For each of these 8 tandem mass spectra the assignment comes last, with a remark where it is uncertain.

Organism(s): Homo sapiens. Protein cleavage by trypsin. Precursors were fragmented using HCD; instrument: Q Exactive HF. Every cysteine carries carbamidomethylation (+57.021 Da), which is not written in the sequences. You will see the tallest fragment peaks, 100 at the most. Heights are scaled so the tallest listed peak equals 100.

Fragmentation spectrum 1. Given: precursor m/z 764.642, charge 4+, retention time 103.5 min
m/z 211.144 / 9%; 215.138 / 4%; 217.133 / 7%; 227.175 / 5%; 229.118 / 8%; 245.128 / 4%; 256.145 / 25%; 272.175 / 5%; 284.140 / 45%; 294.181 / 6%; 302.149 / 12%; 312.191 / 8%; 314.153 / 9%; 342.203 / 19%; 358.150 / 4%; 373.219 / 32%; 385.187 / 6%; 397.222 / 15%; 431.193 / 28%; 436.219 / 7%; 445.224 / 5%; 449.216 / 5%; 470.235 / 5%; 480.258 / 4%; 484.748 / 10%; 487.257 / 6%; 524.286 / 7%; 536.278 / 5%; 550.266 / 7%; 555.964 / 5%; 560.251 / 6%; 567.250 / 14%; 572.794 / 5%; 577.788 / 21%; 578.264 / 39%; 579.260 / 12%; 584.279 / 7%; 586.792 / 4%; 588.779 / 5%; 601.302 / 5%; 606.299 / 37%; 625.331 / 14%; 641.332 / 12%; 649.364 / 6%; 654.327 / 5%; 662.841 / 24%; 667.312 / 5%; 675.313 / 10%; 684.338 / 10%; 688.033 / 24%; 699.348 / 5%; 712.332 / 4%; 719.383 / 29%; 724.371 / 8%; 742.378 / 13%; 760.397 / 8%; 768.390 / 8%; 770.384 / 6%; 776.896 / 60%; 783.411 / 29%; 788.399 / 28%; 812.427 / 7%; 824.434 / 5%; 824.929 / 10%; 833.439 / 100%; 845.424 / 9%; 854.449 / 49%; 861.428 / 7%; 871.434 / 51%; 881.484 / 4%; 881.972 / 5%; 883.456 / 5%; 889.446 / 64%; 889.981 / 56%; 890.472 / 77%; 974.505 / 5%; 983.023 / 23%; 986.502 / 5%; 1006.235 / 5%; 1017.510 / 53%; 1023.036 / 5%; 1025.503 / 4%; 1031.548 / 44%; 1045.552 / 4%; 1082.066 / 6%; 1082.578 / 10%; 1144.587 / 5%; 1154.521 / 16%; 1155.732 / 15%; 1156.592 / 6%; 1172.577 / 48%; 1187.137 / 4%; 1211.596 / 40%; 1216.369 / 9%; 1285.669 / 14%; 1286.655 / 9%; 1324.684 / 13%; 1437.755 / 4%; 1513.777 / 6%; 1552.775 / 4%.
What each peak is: nothing assigned
Ranking: not identified

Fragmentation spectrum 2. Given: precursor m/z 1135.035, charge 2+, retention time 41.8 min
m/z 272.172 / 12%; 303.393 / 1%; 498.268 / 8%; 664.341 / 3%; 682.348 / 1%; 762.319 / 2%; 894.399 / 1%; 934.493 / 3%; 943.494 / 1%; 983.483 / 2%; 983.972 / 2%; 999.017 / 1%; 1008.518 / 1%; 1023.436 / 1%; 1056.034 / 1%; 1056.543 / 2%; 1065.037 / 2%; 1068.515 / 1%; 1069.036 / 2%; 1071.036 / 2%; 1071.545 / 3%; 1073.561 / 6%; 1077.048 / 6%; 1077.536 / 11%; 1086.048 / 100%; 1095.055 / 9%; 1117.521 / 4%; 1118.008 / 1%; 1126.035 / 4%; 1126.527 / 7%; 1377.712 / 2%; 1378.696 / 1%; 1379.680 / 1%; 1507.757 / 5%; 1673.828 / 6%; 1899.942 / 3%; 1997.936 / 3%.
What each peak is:
272.172  y2 +PR
498.268  y4 +PE
762.319  y6 +PS[+79.9663]
983.483  y16^2+
894.399  b8
1023.436  b9 +E
1507.757  b13
664.341  y6-H3PO4
934.493  y16-H3PO4^2+
999.017  y17-H3PO4^2+
1673.828  b15-H3PO4
1899.942  b17-H3PO4
1086.048  precursor-H3PO4^2+
1126.035  precursor-H2O^2+
1126.527  precursor-NH3^2+
Ranking:
- SSEPVQHEESIRKPS[+79.9663]PEPR, probability 90%
Explained intensity: 71%

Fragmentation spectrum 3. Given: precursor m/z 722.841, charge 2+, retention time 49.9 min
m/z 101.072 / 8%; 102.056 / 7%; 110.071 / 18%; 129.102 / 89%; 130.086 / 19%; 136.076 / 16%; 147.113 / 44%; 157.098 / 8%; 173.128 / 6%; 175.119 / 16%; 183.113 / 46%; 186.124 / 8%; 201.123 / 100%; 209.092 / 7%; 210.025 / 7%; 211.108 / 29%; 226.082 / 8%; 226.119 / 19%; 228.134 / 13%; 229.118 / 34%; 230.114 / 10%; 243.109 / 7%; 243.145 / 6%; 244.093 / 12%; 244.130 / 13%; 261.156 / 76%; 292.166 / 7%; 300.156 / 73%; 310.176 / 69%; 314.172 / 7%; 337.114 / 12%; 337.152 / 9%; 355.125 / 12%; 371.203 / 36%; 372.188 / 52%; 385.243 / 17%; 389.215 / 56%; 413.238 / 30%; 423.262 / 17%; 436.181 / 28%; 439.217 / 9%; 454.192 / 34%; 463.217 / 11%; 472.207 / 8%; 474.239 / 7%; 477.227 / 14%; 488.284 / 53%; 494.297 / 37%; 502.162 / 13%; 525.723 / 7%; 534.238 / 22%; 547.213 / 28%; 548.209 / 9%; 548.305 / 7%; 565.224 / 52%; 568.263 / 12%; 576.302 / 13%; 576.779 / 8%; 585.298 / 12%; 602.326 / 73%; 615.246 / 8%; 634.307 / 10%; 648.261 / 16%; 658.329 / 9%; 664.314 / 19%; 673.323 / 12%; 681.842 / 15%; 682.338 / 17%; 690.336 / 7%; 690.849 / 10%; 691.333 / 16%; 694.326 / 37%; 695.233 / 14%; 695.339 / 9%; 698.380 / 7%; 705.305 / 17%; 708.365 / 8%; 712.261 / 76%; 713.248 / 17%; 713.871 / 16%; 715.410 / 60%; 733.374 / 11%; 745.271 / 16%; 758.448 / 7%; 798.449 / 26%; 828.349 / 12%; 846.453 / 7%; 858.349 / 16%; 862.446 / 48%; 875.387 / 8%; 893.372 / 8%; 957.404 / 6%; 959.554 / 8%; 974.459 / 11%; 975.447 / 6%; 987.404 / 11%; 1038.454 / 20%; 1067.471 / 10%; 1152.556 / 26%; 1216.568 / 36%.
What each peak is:
147.113  y1 +K
261.156  y2 +N
389.215  y3 +Q
488.284  y4 +V
602.326  y5 +N
715.410  y6 +L
862.446  y7 +M[+15.9949]
1216.568  y10 +D[-18.0106]EQ
229.118  b2 +EV
957.404  b8
129.102  y1-H2O
130.086  y1-NH3
243.145  y2-H2O
244.130  y2-NH3
371.203  y3-H2O
372.188  y3-NH3
585.298  y5-NH3
698.380  y6-NH3
798.449  y7-CH4SO
211.108  b2-H2O
565.224  b5-H2O
712.261  b6-H2O
713.248  b6-NH3
1038.454  b9-H2O
102.056  a1
201.123  a2
228.134  int. LN
243.109  int. QN
337.114  int. D[-18.0106]EQ-H2O
355.125  int. D[-18.0106]EQ
454.192  int. VD[-18.0106]EQ
474.239  int. M[+15.9949]LNV
502.162  int. D[-18.0106]EQM[+15.9949]
101.072  Imm-Q
Ranking:
- EVD[-18.0106]EQM[+15.9949]LNVQNK, probability 65%
- EVDE[-18.0106]QM[+15.9949]LNVQNK, probability 25%
Localization is not certain.

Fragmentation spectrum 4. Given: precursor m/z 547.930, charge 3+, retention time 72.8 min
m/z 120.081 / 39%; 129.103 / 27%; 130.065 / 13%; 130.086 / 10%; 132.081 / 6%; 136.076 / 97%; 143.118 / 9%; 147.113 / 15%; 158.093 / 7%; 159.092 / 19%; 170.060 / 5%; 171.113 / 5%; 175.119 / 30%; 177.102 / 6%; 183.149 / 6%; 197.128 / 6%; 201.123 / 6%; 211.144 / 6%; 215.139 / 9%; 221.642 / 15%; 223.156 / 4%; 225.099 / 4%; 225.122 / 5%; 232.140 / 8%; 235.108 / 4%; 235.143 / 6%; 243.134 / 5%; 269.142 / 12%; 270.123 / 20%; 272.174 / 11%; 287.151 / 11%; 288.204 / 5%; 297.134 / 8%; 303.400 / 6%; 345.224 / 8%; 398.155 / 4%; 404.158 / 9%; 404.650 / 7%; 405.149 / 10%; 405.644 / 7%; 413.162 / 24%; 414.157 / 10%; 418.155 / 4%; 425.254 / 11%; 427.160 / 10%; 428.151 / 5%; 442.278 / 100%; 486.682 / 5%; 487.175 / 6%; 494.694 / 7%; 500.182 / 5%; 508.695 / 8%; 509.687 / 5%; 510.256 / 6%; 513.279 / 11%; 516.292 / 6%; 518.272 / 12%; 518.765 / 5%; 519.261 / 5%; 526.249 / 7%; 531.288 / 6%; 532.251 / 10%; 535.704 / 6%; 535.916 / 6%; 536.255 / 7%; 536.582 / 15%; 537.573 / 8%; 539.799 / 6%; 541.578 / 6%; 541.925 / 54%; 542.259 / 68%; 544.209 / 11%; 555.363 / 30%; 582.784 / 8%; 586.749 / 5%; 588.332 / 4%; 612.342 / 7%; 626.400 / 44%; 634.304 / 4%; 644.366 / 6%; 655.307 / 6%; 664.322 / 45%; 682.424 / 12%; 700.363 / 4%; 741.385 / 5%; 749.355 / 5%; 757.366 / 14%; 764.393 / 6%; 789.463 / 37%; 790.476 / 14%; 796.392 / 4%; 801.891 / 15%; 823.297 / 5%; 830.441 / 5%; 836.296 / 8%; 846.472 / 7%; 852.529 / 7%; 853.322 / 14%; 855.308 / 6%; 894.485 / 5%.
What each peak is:
175.119  y1 +R
232.140  y2 +G
345.224  y3 +L
442.278  y4 +P
221.642  y4^2+
555.363  y5 +L
626.400  y6 +A
789.463  y7 +Y
582.784  y10^2+ +E[+21.9819]SH
664.322  y11^2+ +Y
757.366  y12^2+ +W
853.322  b6
427.160  b6^2+
508.695  b7^2+ +Y
544.209  b8^2+ +A
158.093  y1-NH3
425.254  y4-NH3
655.307  y11-H2O^2+
297.134  b2-H2O
836.296  b6-NH3
418.155  b6-H2O^2+
500.182  b7-NH3^2+
535.704  b8-NH3^2+
287.151  a2
541.925  precursor-H2O^3+
542.259  precursor-NH3^3+
143.118  int. LG-CO
171.113  int. LG
183.149  int. LP-CO
211.144  int. LP
225.099  int. SH
235.108  int. YA
136.076  Imm-Y
159.092  Imm-W
Ranking:
- QWYESHYALPLGR and a sodium ion in place of a proton (+21.982 Da), position not fixed by the fragments, probability 90%

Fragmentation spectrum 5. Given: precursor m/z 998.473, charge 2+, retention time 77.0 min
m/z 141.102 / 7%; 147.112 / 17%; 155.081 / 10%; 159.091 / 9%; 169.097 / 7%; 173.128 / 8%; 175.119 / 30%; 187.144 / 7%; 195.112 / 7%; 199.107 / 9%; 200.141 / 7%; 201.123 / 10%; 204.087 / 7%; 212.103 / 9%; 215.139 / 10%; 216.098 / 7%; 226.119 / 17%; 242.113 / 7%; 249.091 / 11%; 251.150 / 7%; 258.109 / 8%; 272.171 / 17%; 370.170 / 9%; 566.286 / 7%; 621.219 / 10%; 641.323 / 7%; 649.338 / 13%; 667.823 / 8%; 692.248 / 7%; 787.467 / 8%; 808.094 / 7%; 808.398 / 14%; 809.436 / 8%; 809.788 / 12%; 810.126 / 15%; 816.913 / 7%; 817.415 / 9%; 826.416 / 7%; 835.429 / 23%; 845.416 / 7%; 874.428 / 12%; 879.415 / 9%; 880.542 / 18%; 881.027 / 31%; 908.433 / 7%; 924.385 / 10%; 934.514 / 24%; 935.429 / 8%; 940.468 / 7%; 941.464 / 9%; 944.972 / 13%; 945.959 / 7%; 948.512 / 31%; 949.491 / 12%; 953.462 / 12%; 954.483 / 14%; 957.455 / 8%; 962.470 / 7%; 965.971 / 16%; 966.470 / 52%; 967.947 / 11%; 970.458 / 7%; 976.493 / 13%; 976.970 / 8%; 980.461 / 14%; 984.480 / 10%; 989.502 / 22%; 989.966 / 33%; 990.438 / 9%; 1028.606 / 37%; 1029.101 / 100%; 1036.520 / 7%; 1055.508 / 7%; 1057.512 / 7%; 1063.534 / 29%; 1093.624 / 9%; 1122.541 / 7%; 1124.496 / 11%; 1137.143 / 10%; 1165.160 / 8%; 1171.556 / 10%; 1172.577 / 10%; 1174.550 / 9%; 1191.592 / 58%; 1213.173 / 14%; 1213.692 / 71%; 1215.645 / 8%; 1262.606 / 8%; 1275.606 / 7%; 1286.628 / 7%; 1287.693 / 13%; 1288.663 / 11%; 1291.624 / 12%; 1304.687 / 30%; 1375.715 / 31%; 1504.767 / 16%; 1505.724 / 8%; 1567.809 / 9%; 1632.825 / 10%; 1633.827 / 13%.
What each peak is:
147.112  y1 +K
649.338  y4 +QW[+31.9898]R
835.429  y5 +W
948.512  y6 +L
1063.534  y7 +D
1191.592  y8 +Q
1304.687  y9 +I
1375.715  y10 +A
1504.767  y11 +E
1632.825  y12 +Q
816.913  y12^2+
874.428  y13^2+ +D
249.091  b2 +M[+15.9949]T
621.219  b5 +DQE
692.248  b6 +A
1174.550  y8-NH3
808.398  y12-NH3^2+
966.470  precursor-CH4SO^2+
989.966  precursor-NH3^2+
159.091  Imm-W
817.415  y12^2+ isotope
1633.827  y12 isotope
Ranking:
- M[+15.9949]TDQEAIQDLWQW[+31.9898]RK, probability 80%
- something unlisted, probability 20%

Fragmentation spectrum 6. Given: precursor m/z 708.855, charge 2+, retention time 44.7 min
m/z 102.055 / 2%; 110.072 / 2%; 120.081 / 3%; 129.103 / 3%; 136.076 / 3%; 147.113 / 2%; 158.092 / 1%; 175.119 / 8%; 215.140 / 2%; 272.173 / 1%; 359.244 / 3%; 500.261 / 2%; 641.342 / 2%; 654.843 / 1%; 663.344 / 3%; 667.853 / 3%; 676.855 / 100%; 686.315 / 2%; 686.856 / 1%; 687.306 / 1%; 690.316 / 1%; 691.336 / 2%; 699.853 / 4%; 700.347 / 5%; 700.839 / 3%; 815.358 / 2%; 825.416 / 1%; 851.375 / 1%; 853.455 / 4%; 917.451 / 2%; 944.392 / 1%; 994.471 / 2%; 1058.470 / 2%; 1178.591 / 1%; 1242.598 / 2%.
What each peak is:
175.119  y1 +R
359.244  y3 +AL
917.451  y9
500.261  b5
1058.470  b11
1242.598  b13 +AL
158.092  y1-NH3
853.455  y9-CH4SO
994.471  b11-CH4SO
1178.591  b13-CH4SO
676.855  precursor-CH4SO^2+
699.853  precursor-H2O^2+
700.347  precursor-NH3^2+
102.055  Imm-E
Ranking:
- GTANRPM[+15.9949]GAGEALR, probability 60%
- something unlisted, probability 40%

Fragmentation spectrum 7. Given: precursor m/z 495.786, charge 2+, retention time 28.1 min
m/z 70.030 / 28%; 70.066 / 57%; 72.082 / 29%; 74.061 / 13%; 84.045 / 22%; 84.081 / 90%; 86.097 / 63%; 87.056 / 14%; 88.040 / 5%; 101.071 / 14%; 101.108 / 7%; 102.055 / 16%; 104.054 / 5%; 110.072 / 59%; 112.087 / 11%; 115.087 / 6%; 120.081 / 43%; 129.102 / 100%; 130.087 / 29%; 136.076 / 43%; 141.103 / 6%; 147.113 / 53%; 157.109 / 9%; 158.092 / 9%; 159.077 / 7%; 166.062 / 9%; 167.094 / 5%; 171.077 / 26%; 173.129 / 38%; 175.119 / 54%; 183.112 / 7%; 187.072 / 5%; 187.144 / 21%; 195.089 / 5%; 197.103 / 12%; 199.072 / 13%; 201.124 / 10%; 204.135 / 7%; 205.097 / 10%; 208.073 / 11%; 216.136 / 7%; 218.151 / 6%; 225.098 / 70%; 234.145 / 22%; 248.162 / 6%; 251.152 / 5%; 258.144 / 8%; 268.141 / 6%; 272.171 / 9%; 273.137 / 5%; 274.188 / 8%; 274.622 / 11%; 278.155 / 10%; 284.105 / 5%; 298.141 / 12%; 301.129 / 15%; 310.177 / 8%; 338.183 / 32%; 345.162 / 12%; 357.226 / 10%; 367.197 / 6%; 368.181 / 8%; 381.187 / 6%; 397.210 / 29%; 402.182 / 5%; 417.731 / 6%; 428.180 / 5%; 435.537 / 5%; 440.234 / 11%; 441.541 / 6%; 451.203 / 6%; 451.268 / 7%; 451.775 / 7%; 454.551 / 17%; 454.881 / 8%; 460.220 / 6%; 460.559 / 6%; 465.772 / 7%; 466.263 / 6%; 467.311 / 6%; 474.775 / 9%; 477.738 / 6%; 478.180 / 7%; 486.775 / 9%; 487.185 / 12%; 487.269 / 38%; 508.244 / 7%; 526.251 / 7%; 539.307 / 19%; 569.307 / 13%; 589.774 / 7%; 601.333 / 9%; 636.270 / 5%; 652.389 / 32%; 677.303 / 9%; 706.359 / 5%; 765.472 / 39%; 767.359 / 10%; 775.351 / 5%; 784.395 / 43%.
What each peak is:
175.119  y1 +R
440.234  y3 +HQ
539.307  y4 +V
652.389  y5 +I
765.472  y6 +L
451.775  y7^2+ +H
225.098  b2 +SH
338.183  b3 +L
451.268  b4 +I
157.109  y1-H2O
158.092  y1-NH3
197.103  a2
486.775  precursor-NH3^2+
72.082  Imm-V
84.045  Imm-Q-NH3
86.097  Imm-L/I
101.071  Imm-Q
110.072  Imm-H
112.087  Imm-R-NH3
Ranking:
- SHLIVHQR isolated at M+1, probability 50%
- SHLLVHQR isolated at M+1, probability 50%
The I/L forms fit the peaks equally well.

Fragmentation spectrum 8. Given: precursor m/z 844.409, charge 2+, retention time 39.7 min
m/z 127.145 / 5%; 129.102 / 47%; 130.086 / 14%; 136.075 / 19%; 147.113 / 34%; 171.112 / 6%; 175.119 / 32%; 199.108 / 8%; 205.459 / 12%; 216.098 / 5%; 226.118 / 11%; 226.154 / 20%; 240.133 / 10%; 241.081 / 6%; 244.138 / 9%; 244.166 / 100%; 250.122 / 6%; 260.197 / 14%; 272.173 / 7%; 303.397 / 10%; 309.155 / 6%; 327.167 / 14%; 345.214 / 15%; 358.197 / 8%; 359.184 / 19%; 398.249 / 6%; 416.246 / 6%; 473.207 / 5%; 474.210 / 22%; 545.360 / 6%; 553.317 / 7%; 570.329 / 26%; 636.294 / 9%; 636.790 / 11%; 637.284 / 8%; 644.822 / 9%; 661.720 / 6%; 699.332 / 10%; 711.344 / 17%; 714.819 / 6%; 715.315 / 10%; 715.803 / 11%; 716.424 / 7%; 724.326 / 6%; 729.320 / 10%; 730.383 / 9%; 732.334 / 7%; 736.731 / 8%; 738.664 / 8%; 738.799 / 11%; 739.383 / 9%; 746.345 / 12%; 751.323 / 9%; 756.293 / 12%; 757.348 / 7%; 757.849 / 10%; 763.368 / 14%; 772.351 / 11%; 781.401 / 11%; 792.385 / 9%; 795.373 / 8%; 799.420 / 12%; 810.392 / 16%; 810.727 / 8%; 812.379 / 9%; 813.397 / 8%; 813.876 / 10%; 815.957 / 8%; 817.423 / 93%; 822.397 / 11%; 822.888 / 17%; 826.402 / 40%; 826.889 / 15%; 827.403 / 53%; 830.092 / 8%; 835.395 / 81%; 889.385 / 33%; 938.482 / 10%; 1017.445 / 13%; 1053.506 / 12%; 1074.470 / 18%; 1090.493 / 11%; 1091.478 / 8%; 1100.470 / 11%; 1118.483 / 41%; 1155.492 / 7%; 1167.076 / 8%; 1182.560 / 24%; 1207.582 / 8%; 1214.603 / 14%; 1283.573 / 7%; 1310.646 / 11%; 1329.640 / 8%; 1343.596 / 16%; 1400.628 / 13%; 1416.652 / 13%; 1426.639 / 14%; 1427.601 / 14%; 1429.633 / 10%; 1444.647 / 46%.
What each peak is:
147.113  y1 +K
244.166  y2 +P
345.214  y3 +T
416.246  y4 +A
570.329  y6 +PG
799.420  y8 +QT
1214.603  y12
1329.640  y13 +D
359.184  b2 +RW[+15.9949]
474.210  b3 +D
889.385  b7
1017.445  b8 +Q
1118.483  b9 +T
636.790  b11^2+ +PG
1343.596  b12 +A
1444.647  b13 +T
129.102  y1-H2O
130.086  y1-NH3
226.154  y2-H2O
757.348  y14-H2O^2+
757.849  y14-NH3^2+
1100.470  b9-H2O
1426.639  b13-H2O
1427.601  b13-NH3
1090.493  a9
1416.652  a13
835.395  precursor-H2O^2+
226.118  int. PGA
309.155  int. QTP-H2O
327.167  int. QTP
Ranking:
- RW[+15.9949]DQTADQTPGATPK, probability 75%
- something unlisted, probability 25%